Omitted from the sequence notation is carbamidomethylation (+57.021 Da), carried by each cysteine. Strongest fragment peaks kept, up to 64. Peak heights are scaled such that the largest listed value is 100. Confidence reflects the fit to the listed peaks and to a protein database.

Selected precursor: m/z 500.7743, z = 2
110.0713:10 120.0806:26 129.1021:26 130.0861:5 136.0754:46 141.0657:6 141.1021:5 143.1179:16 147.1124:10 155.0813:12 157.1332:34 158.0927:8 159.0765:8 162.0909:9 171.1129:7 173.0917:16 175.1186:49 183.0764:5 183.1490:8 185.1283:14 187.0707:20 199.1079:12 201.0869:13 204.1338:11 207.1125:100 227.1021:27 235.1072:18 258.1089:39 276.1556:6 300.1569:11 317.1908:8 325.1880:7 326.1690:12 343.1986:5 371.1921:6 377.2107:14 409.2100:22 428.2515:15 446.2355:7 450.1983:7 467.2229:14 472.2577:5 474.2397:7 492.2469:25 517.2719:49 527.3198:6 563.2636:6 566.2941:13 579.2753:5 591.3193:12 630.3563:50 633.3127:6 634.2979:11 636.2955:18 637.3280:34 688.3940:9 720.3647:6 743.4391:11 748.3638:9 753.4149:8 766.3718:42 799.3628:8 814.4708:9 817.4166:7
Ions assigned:
y1	175.12
y3	317.19
y4	446.24
y5	517.27
y6	630.36
y7	743.44
y8	814.47
b2	187.07
b3	258.11
b4	371.19
y1-NH3	158.09
a2	159.08
a4	343.20
internal-DAL	300.16
Suggested sequence: ADALIAEAAR, probability 99%
Mods: none; Elemental formula: C42H73N13O15; Precursor mass error: -0.9 ppm; Matched intensity: 27%; Cleavages seen: 7 of 9; Protein match: Nitrilase (nit, Q1LPP8); Order not fixed by the main ion series: A1-D2
Further peaks fit a co-eluting peptide: SFEAVYER, 2+, precursor 500.74. Ions: b2 235.11, y3 467.22, y4 566.29, y5 637.33, y6 766.37

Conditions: The biological material was derived from Cupriavidus metallidurans CH34. Digestion was done with trypsin. Spectra were recorded on Orbitrap Exploris 480 using HCD fragmentation.